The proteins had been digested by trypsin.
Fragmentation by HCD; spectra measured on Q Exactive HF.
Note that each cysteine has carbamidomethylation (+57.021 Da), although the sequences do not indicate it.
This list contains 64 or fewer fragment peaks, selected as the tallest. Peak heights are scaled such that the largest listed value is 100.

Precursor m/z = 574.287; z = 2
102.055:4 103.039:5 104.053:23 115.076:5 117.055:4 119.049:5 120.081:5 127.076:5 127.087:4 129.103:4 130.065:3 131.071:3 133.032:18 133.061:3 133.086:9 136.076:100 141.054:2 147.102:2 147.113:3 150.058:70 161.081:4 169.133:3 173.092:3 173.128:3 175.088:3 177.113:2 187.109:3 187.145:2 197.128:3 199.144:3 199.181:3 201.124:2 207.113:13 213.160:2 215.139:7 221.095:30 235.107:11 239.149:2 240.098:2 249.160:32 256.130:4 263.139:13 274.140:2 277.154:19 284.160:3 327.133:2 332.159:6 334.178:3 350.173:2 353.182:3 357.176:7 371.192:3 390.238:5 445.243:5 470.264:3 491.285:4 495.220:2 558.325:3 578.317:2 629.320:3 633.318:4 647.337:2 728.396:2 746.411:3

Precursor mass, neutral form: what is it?
Using (m/z − 1.00728) × 2, the mass is 1146.559 Da.

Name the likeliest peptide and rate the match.
YILTSSVYAM
ID confidence: 99%

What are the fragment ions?
136.076 immonium Y | 150.058 y1 | 249.160 a2 | 221.095 y2 | 104.053 immonium M | 277.154 b2 | 207.113 internal YA-CO | 263.139 internal VY | 235.107 internal YA | 215.139 internal LT | 332.159 internal SVY-H2O | 390.238 b3 | 256.130 internal SSV-H2O | 491.285 b4 | 746.411 b7-H2O | 187.109 internal SV | 197.128 internal LT-H2O | 334.178 internal VYA | 350.173 internal SVY | 187.145 internal LT-CO | 274.140 internal SSV | 578.317 b5 | 647.337 b6-H2O